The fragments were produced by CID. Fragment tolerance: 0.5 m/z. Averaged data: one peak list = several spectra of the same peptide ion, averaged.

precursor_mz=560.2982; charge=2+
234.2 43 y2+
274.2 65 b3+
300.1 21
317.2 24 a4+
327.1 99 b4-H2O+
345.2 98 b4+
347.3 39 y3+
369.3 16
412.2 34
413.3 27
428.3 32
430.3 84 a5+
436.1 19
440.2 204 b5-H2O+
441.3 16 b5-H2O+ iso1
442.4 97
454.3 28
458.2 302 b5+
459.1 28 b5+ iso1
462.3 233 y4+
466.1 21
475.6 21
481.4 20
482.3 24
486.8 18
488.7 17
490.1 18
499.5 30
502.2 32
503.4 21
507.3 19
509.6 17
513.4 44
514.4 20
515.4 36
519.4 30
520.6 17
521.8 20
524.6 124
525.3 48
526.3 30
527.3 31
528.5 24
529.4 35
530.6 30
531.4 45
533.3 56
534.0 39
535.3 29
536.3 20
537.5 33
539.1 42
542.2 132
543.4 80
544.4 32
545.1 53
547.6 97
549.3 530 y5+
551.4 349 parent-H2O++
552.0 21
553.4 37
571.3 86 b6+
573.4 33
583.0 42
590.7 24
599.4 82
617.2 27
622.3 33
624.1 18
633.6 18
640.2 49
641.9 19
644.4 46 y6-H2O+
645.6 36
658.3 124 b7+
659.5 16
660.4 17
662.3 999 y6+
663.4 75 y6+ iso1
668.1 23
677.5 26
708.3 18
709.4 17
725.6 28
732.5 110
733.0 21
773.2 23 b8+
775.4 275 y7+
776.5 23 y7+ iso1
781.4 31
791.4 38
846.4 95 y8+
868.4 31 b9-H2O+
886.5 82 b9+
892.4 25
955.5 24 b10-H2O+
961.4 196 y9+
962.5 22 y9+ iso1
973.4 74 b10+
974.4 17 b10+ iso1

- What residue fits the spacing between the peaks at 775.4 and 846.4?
  The gap equals 71.0 and corresponds to alanine (A), which has a residue mass of 71.0.

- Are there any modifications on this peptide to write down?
  No, none.

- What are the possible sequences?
  SADAILSDLSK (99%)

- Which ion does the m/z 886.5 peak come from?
  m/z: 886.5 | Ion: b9+ | Description: the first 9 residues (SADAILSDL), charge 1+